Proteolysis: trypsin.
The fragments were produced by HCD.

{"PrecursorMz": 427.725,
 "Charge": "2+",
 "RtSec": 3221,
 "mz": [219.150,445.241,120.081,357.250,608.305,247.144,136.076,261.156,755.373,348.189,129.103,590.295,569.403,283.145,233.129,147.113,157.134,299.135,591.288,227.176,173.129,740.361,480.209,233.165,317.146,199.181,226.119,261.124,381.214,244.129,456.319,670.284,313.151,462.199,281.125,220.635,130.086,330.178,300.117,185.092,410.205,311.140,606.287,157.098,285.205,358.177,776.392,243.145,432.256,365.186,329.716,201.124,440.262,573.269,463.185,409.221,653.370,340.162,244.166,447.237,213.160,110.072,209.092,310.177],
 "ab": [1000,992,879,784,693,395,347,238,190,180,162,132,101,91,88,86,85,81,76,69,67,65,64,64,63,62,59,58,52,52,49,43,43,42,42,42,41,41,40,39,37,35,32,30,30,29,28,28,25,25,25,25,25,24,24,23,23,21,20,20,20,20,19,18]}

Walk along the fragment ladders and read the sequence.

Charge 2+ and m/z 427.725 put the neutral mass of the precursor at 853.435 Da.

y series, C-terminal end first, starting from the mass of water plus a proton (19.018):
y1 147.113: +128.095 = K
y2 261.156: +114.043 = N
y3 348.189: +87.033 = S
y4 445.241: +97.052 = P
y5 608.305: +163.064 = Y
y6 755.373: +147.068 = F
Going from the last y ion to the whole peptide (MH+): 99.07 = V

The b series goes from the N-terminus, and its starting value is a proton (1.007):
b2 247.144: +246.137 = possibly F + V
b3 410.205: +163.061 = Y

Calculated mass 853.433 Da; matched peptide VFYPSNK.

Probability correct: 99%
Identified fragments: 147.113 is y1, 261.156 is y2, 348.189 is y3, 445.241 is y4, 608.305 is y5, 755.373 is y6, 247.144 is b2, 410.205 is b3, 129.103 is y1-H2O, 130.086 is y1-NH3, 243.145 is y2-H2O, 244.129 is y2-NH3, 330.178 is y3-H2O, 590.295 is y5-H2O, 219.150 is a2, 157.098 is int(PS-CO), 185.092 is int(PS), 233.129 is int(YP-CO), 261.124 is int(YP), 281.125 is int(PSN-H2O), 283.145 is int(FY-CO), 299.135 is int(PSN), 311.140 is int(FY), 462.199 is int(YPSN), 120.081 is immonium F, 136.076 is immonium Y